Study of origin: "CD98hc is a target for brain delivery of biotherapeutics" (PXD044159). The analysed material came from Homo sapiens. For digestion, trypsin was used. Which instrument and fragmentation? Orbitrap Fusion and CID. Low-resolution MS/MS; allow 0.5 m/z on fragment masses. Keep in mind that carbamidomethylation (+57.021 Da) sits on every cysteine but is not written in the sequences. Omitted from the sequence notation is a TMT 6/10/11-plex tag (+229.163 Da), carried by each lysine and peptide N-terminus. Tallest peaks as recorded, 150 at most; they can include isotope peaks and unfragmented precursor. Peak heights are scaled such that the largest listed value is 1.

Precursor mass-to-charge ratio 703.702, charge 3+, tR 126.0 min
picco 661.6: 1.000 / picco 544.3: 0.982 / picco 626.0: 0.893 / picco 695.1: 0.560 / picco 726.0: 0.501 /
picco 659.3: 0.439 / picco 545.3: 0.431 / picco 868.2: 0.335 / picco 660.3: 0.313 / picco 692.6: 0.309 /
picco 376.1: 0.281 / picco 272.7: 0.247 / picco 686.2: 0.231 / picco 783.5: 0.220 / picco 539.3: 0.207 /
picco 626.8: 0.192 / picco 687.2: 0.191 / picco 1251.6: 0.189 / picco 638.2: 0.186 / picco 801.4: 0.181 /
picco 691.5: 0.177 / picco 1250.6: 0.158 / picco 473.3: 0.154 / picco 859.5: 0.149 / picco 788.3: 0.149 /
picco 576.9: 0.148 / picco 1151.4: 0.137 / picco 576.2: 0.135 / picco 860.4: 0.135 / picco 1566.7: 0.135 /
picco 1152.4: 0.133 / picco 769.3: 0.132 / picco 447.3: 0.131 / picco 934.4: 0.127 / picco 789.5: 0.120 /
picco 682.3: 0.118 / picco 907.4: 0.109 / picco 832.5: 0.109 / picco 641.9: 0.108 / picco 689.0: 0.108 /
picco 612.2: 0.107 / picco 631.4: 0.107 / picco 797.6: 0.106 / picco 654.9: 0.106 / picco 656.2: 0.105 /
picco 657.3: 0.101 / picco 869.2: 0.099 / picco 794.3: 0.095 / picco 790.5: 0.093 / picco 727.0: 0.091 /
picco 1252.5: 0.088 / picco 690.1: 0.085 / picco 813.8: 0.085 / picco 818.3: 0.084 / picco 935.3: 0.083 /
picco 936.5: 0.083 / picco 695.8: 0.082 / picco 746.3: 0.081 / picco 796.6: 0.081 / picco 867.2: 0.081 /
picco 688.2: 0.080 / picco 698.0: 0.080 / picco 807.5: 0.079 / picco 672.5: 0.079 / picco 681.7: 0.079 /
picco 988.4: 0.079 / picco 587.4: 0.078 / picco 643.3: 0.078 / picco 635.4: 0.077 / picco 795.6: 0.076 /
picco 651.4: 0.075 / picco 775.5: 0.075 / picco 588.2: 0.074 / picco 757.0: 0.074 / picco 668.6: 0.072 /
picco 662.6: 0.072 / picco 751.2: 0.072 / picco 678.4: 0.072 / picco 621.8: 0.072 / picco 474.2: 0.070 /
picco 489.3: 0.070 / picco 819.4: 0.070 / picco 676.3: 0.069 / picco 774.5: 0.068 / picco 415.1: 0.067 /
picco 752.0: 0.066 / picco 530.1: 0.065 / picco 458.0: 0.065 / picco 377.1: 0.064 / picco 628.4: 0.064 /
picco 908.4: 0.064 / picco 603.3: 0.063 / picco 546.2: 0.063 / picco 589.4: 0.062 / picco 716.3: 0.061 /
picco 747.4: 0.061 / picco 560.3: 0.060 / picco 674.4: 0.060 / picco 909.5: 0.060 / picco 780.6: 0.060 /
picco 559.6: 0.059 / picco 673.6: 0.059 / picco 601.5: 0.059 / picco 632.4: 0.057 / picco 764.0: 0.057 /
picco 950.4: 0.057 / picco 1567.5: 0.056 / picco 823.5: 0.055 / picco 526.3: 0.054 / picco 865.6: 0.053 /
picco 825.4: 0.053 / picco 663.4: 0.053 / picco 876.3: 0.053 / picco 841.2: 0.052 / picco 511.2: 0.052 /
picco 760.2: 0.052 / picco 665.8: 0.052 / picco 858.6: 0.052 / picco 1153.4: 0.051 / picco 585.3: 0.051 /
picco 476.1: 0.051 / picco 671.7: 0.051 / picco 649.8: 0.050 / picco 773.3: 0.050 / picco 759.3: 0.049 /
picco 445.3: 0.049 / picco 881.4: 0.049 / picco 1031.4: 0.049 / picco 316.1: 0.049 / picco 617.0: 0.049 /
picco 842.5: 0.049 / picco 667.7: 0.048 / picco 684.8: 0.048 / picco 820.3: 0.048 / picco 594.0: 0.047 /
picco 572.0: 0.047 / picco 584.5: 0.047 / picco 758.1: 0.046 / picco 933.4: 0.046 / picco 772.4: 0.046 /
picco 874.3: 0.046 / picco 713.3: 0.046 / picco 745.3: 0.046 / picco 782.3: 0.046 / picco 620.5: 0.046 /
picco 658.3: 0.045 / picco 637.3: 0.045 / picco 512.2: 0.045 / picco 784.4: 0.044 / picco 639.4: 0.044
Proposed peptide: NTWYIDEVAEDPAK
Probability correct: 99%
PTMs: only the fixed ones | Theoretical neutral mass: 2108.0832 Da | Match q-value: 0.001 | Source protein: Ubiquitin carboxyl-terminal hydrolase CYLD (CYLD, Q9NQC7) | Organism: Homo sapiens | Precursor neutral mass: 2108.084 Da
Interpreted peaks:
y1: 376.1
y2: 447.3
y3: 544.3
y3^2+: 272.7
y4: 659.3
y5: 788.3
y6: 859.5
b2: 445.3
b3: 631.4
b4: 794.3
b5: 907.4
b7: 1151.4
b7^2+: 576.2
b8: 1250.6
b8^2+: 626.0
b9^2+: 661.6
b10^2+: 726.0
b11^2+: 783.5
b13^2+: 867.2
y3-18: 526.3
a3: 603.3
y1 M+1: 377.1
y3 M+1: 545.3
b3 M+1: 632.4
b5 M+1: 908.4